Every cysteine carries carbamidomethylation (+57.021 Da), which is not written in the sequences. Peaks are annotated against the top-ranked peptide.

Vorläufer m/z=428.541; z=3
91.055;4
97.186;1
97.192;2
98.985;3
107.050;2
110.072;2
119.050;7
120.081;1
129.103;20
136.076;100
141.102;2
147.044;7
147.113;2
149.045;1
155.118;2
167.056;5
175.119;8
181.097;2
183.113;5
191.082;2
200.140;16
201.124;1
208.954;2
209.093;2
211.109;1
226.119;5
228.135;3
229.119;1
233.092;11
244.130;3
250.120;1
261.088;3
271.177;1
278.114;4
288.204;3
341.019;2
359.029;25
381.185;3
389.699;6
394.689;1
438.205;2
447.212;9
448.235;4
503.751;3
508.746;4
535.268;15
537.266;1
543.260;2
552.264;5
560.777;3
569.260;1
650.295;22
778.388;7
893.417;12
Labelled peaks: 136.076 = Y immonium, 650.295 = y5, 200.140 = internal NI-CO, 535.268 = y4, 893.417 = y7, 447.212 = y7 2+, 175.119 = y1, 778.388 = y6, 389.699 = y6 2+, 552.264 = y9-NH3 2+, 278.114 = b2, 448.235 = y3, 381.185 = y6-NH3 2+, 560.777 = y9 2+, 288.204 = y2, 244.130 = internal DK, 503.751 = y8 2+, 228.135 = internal NI, 261.088 = b2-NH3, 438.205 = y7-H2O 2+, 250.120 = a2, 271.177 = y2-NH3, 229.119 = internal ID, 201.124 = internal ID-CO
Proposed peptides:
1. YNIDKDSCIR, 99%
Monoisotopic mass: 1282.5976 Da
Bonds covered: 9 of 9
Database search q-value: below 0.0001
Measured neutral mass: 1282.601 Da

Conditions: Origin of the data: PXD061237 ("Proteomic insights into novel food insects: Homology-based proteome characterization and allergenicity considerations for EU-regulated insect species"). Sample conditions: material: dried whole insect powder. The enzyme used for digestion was trypsin. Instrument = Q Exactive HF.